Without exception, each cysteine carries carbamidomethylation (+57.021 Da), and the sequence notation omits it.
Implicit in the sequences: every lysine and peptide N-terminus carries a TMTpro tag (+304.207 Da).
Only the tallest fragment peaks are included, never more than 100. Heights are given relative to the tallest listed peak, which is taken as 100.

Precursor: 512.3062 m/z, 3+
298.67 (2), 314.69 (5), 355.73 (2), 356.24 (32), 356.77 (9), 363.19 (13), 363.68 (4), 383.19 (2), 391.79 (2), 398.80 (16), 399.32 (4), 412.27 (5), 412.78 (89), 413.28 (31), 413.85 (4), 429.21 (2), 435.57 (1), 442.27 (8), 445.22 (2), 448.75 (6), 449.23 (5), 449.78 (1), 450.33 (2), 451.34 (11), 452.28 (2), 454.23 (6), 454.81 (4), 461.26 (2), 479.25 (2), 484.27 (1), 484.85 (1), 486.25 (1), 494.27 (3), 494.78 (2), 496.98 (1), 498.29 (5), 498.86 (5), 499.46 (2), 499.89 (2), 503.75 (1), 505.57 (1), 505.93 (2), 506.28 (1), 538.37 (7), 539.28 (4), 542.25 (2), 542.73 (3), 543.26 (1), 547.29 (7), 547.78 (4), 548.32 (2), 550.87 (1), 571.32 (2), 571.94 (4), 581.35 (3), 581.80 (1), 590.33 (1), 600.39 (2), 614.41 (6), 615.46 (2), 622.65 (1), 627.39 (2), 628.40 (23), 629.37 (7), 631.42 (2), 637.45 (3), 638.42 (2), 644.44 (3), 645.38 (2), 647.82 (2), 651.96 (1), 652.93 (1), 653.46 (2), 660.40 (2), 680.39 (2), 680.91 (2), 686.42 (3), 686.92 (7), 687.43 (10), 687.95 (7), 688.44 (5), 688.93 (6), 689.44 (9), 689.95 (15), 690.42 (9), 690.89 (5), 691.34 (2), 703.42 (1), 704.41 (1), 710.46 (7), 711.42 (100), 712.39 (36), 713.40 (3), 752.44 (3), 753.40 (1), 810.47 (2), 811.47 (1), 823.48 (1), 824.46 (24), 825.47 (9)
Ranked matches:
* HWPVPYK: high
Elemental formula: C63[13C]14H113N13[15N]4O15
Mass error: +0.9 ppm
Share of listed intensity explained: 54%
Bond coverage: 6 of 6
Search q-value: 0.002
Measured neutral mass: 1533.897 Da
Peak identities: 451.34 (y1), 614.41 (y2), 711.42 (y3), 356.24 (y3 2+), 810.47 (y4), 547.29 (y6 2+), 442.27 (b1), 628.40 (b2), 363.19 (b3 2+), 824.46 (b4), 412.78 (b4 2+), 615.46 (y2 iso1), 629.37 (b2 iso1), 712.39 (y3 iso1), 811.47 (y4 iso1), 825.47 (b4 iso1)

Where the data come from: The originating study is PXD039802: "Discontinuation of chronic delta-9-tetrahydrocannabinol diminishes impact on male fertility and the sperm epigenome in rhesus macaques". Material from Macaca mulatta was analysed. Recorded for this sample: run type: fraction series; material: seminal fluid; mixed conditions: pre-THC, moderate THC, heavy THC and post-discontinuation samples plus pooled reference. The enzyme used for digestion was trypsin. Instrument of acquisition: Orbitrap Fusion. Fragment tolerance: 0.5 m/z.